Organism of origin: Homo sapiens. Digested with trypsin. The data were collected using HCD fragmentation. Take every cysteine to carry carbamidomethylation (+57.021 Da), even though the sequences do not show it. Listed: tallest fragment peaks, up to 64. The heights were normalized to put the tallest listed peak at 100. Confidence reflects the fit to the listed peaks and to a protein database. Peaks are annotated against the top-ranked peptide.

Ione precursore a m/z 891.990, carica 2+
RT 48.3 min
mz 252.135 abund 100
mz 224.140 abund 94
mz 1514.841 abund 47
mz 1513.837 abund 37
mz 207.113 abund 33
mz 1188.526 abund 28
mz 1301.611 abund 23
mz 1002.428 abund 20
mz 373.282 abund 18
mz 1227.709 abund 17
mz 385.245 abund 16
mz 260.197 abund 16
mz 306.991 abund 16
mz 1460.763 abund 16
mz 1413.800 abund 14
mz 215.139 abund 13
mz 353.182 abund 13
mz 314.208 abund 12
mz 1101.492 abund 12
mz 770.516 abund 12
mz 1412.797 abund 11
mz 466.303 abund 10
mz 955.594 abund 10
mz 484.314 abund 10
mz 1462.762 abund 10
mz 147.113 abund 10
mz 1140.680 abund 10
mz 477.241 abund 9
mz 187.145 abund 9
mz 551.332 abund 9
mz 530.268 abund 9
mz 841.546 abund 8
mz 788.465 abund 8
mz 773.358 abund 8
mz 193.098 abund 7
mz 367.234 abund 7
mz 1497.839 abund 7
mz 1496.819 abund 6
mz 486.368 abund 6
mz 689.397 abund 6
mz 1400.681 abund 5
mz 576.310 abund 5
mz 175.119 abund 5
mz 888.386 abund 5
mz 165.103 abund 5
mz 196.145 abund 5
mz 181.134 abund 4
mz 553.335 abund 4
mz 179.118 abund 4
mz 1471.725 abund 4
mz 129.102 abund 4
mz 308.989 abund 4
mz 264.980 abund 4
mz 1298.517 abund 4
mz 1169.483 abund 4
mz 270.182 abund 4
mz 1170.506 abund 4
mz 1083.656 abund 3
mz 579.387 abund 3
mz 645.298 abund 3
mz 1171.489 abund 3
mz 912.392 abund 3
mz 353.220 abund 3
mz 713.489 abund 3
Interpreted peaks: 129.102 y1-H2O | 147.113 y1 | 252.135 b2-H2O | 260.197 y2 | 353.182 b3-H2O | 373.282 y3 | 486.368 y4 | 713.489 y6 | 770.516 y7 | 841.546 y8 | 955.594 y9 | 1083.656 y10 | 1140.680 y11 | 1227.709 y12 | 1412.797 y14 | 1413.800 y14 M+1 | 1496.819 y15-NH3 | 1513.837 y15 | 1514.841 y15 M+1
Suggested sequence: [+42.0106]-NLTGQSGQNAGNLIILK
ID confidence: very high, 99%
Modified residues: acetylation on the N-terminus | Monoisotopic mass: 1781.9636 Da | Intensity explained: 42% | Species: Homo sapiens | Neutral mass: 1781.965 Da | Residues whose order the peaks leave open: N1-L2, G4-Q5, N12-L13
Further peaks fit a co-eluting peptide: TIVAVLSVNDQDSGPNR, 2+, precursor 892.96. Ions: 175.119 y1 | 215.139 b2 | 314.208 b3 | 385.245 b4 | 484.314 b5 | 530.268 y5 | 645.298 y6 | 773.358 y7 | 888.386 y8 | 1002.428 y9 | 1101.492 y10 | 1188.526 y11 | 1301.611 y12 | 1400.681 y13 | 1471.725 y14